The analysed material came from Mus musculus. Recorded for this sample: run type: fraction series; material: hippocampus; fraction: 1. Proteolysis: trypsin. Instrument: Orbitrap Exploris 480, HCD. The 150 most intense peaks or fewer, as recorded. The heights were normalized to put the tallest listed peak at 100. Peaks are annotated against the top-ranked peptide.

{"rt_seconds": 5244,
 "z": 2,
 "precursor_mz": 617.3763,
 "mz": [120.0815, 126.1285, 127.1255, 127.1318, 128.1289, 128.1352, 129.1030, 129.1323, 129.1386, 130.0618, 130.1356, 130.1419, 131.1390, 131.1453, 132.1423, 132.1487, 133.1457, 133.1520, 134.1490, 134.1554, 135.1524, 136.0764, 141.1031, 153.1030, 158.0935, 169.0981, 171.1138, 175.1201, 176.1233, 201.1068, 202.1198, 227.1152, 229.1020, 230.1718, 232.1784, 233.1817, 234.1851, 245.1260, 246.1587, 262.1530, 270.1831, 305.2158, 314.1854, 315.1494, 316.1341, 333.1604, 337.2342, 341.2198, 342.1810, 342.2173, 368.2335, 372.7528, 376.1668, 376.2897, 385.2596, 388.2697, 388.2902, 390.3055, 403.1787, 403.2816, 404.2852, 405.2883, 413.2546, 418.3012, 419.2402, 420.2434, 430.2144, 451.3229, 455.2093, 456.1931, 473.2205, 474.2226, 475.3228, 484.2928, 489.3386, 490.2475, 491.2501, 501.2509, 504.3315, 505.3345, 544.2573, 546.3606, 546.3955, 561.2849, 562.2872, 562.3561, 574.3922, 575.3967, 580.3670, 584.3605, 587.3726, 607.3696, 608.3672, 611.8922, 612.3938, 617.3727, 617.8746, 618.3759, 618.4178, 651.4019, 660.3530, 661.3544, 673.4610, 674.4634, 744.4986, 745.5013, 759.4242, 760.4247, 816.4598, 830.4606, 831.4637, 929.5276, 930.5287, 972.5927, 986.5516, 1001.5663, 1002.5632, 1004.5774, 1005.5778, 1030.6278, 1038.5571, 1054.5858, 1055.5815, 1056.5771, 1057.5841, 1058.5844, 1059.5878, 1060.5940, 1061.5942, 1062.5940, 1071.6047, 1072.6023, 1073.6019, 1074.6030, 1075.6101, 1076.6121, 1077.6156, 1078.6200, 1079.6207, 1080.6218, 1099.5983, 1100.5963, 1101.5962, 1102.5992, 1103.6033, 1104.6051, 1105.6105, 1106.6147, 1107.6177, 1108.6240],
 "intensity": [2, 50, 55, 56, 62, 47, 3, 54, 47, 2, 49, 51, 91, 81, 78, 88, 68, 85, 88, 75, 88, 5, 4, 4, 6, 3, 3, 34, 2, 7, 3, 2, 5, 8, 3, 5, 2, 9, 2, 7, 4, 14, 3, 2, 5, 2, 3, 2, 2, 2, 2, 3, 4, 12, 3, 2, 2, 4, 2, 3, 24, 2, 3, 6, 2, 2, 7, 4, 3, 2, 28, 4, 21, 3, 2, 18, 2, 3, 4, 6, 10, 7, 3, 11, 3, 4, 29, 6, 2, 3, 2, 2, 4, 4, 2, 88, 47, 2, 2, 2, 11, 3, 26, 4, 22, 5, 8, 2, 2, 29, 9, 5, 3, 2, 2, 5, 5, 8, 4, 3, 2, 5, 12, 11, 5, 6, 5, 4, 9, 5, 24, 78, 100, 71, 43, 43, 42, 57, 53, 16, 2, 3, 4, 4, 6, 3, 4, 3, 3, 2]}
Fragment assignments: 175.1201 is y1 +R, 262.1530 is y2 +S, 490.2475 is y4 +PM, 561.2849 is y5 +A, 660.3530 is y6 +V, 759.4242 is y7 +V, 830.4606 is y8 +A, 404.2852 is b1 +[+304.2071]-V, 475.3228 is b2 +A, 574.3922 is b3 +V, 673.4610 is b4 +V, 744.4986 is b5 +A, 972.5927 is b7 +PM, 158.0935 is y1-NH3, 245.1260 is y2-NH3, 376.1668 is y3-NH3, 473.2205 is y4-NH3, 544.2573 is y5-NH3, 376.2897 is a1, 546.3955 is a3, 608.3672 is prec-H2O 2+, 617.3727 is prec 2+, 270.1831 is int(AVV), 316.1341 is int(PMS), 341.2198 is int(AVVA), 305.2158 is cleaved tag, 126.1285 is reporter ion, 127.1255 is reporter ion, 127.1318 is reporter ion, 128.1289 is reporter ion, 128.1352 is reporter ion, 129.1323 is reporter ion, 129.1386 is reporter ion, 130.1356 is reporter ion, 130.1419 is reporter ion, 131.1390 is reporter ion, 131.1453 is reporter ion, 132.1423 is reporter ion, 132.1487 is reporter ion, 133.1457 is reporter ion, 133.1520 is reporter ion, 134.1490 is reporter ion, 134.1554 is reporter ion, 135.1524 is reporter ion, 176.1233 is y1 isotope, 405.2883 is b1 isotope, 474.2226 is y4-NH3 isotope, 491.2501 is y4 isotope, 562.2872 is y5 isotope, 575.3967 is b3 isotope, 617.8746 is prec 2+ isotope, 618.3759 is prec 2+ 2nd isotope, 661.3544 is y6 isotope, 674.4634 is b4 isotope, 745.5013 is b5 isotope, 760.4247 is y7 isotope, 831.4637 is y8 isotope
Best hit: [+304.2071]-VAVVAPMSR (firm)
Mods: a TMTpro tag on the N-terminus
Calculated mass: 1232.7236 Da
Explained intensity: 68%
Bonds covered: 7 of 8
Source protein: CRK SH3-binding GNRP (Rapgef1, Q3UHC1)